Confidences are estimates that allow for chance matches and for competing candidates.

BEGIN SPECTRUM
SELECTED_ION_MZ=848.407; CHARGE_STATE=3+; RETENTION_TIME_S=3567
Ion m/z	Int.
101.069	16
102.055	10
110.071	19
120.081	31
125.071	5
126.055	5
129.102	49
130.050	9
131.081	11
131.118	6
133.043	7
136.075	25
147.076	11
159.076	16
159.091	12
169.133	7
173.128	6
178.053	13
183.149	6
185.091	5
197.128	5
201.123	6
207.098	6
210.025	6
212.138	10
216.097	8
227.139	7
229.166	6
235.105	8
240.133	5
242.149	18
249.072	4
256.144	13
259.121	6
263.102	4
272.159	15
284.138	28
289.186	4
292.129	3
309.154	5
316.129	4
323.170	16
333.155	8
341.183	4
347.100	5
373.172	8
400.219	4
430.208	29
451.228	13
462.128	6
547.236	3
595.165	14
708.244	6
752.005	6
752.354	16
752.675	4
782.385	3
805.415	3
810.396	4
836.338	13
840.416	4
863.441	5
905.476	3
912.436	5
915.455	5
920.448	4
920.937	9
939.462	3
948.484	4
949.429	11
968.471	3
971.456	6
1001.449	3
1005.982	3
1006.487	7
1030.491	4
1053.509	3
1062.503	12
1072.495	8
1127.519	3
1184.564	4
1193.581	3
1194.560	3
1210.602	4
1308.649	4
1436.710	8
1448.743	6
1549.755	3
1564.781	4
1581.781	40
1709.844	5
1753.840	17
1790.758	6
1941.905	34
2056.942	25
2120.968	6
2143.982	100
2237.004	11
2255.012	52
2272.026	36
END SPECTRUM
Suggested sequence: SAIQSDTSGDYRTVLLKIC(+57.02)GEDD
ID confidence: 0.90
Also possible: none in contention
Monoisotopic mass: 2542.1857 Da | Intensity explained: 51% | Backbone bonds with an ion: 14 of 22 | Organism: Mus musculus | Precursor neutral mass: 2542.199 Da | Stretches of unproven order: S1-A2, G9-D10, Y11-V14, C19-E21
Interpreted peaks: 102.055 (imm. E), 131.081 (a2), 133.043 (imm. C(cam)), 136.075 (imm. Y), 159.076 (b2), 173.128 (int TV-28), 201.123 (int TV), 216.097 (int QS), 242.149 (int IQ), 249.072 (y2), 272.159 (b3), 347.100 (int C(+57.02)GE), 400.219 (b4), 462.128 (int C(+57.02)GED), 595.165 (y5), 708.244 (y6), 782.385 (y13-18(2+)), 836.338 (y7), 840.416 (y14-17(2+)), 912.436 (y16-17(2+)), 920.937 (y16(2+)), 949.429 (y8), 971.456 (y17(2+)), 1062.503 (y9), 1072.495 (y19(2+)), 1127.519 (y20-18(2+)), 1184.564 (y21-17(2+)), 1564.781 (y13-17), 1581.781 (y13), 1753.840 (y15), 1941.905 (y17), 2056.942 (y18), 2143.982 (y19), 2255.012 (y20-17), 2272.026 (y20)

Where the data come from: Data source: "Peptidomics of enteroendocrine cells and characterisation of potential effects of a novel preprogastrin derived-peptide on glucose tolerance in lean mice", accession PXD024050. The sample analysed here came from Mus musculus. Sample preparation did not include digestion with a protease. Data were collected on Q Exactive.